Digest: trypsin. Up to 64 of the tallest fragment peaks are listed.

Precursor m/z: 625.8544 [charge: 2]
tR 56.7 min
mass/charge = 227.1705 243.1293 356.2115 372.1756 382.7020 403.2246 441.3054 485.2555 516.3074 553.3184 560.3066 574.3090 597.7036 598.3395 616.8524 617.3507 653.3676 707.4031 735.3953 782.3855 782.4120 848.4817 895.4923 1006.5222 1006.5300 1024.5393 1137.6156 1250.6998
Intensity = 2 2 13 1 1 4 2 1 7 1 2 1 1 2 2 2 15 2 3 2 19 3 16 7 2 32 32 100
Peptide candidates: none found
Neutral mass: 1249.694 Da